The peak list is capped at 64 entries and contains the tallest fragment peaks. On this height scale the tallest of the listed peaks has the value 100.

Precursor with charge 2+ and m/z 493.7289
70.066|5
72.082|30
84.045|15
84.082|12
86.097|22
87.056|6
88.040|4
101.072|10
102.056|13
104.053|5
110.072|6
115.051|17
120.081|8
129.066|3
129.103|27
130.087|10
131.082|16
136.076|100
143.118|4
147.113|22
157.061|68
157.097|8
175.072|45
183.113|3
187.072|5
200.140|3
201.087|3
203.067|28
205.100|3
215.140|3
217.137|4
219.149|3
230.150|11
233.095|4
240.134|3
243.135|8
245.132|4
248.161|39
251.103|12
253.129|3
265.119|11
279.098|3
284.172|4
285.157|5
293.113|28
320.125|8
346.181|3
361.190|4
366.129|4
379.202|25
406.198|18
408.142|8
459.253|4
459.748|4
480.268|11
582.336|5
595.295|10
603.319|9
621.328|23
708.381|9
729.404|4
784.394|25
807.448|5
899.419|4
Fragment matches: 147.11 y1 | 248.16 y2 | 379.20 y3 | 621.33 y5 | 784.39 y6 | 899.42 y7 | 203.07 b2 | 366.13 b3 | 129.10 y1-H2O | 130.09 y1-NH3 | 230.15 y2-H2O | 361.19 y3-H2O | 603.32 y5-H2O | 175.07 a2 | 205.10 int(MT-CO) | 215.14 int(EL-CO) | 217.14 int(LM-CO) | 233.10 int(MT) | 243.14 int(EL) | 245.13 int(LM) | 251.10 int(DY-CO) | 265.12 int(YE-CO) | 279.10 int(DY) | 293.11 int(YE) | 346.18 int(LMT) | 406.20 int(YEL) | 408.14 int(DYE) | 84.05 imm. E-H2O | 84.08 imm. K-NH3 | 86.10 imm. L/I | 88.04 imm. D | 102.06 imm. E | 104.05 imm. M | 136.08 imm. Y
Best match: SDYELMTK (confidence 99%)
PTMs: none
Chemical formula: C42H67N9O16S
Theoretical neutral mass: 985.4426 Da
Explained intensity: 67%
Bonds covered: 6 of 7
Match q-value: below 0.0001
Precursor neutral mass: 985.443 Da
Stretches of unproven order: E4-L5

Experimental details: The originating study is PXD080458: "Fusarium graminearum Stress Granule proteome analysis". This sample is of Fusarium graminearum origin. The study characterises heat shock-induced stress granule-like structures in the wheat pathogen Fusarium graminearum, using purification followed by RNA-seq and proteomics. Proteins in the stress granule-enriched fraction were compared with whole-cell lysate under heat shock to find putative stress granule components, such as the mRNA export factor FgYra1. Sample conditions: extract: stress granule-enriched fraction. The protein sample was treated with trypsin for digestion. The data come from Q Exactive.